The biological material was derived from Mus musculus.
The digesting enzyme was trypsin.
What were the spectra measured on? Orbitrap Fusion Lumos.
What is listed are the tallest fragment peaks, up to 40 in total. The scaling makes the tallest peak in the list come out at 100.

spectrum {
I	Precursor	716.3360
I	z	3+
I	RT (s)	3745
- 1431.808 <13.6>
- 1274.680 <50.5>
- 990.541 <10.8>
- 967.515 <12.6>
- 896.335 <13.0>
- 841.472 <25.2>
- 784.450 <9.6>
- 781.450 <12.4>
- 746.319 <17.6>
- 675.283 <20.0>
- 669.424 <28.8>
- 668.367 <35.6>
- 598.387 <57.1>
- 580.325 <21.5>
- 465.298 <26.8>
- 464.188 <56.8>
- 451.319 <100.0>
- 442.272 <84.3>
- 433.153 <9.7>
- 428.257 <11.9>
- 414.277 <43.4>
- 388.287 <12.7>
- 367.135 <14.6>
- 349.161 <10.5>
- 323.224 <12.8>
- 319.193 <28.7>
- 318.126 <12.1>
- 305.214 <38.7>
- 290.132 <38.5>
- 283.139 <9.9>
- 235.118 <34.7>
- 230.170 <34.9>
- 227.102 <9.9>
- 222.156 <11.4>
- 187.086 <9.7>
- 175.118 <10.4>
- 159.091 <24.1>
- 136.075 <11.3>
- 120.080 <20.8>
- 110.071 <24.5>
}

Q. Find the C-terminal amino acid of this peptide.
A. K (lysine).

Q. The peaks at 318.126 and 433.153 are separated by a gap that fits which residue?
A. The residue matching the gap of 115.027 is aspartate (D), residue mass 115.027.

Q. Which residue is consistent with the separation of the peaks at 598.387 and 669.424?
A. A residue mass of 71.037, that of alanine (A), matches the observed gap of 71.037.

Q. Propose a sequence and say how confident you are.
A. {"MWDPHNDPNAQGDAFK[TMTpro]": "very high, 99%"}

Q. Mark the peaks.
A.
110.071: imm(H)
120.080: imm(F)
159.091: imm(W)
283.139: PNA internal
290.132: a2
305.214: whole tag
318.126: b2
349.161: PHN internal
367.135: HND internal
433.153: b3
451.319: y1
464.188: DPHN internal
598.387: y2
669.424: y3
675.283: PHNDPN internal
784.450: y4
841.472: y5
896.335: b7

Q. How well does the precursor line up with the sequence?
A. Theoretical m/z 716.3360; mass error 0.0 ppm.

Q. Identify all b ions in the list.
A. b2, b3 and b7.

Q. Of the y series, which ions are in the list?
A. y1, y2, y3, y4 and y5.